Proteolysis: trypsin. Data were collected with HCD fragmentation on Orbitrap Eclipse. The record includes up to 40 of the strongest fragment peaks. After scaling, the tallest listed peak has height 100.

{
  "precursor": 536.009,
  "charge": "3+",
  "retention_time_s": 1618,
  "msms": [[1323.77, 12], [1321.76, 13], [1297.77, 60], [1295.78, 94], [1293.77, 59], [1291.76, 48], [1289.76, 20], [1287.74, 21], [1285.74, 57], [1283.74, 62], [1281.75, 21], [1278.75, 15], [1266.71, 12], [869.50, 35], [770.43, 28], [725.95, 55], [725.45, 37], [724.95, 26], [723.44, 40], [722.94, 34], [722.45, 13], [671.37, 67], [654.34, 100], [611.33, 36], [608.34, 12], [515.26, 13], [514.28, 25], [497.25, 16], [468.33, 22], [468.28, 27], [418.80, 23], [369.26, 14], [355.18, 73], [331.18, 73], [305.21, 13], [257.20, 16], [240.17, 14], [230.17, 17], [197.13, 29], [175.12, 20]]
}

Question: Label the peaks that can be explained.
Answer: 175.12: y1 +R, 671.37: y5, 770.43: y6 +V, 869.50: y7 +V, 369.26: b1(2+) +[+304.2071]-K[+304.2071], 418.80: b2(2+) +V, 468.33: b3(2+) +V, 654.34: y5-NH3, 497.25: int(HVPY), 305.21: tag ion

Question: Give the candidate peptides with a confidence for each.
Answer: [+304.2071]-K[+304.2071]VVHVPYR 90%

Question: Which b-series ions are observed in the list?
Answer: b1, b2 and b3.

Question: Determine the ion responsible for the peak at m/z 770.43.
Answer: The peak at m/z 770.43 is assigned to y6, which represents the last 6 residues (VHVPYR), charge 1+.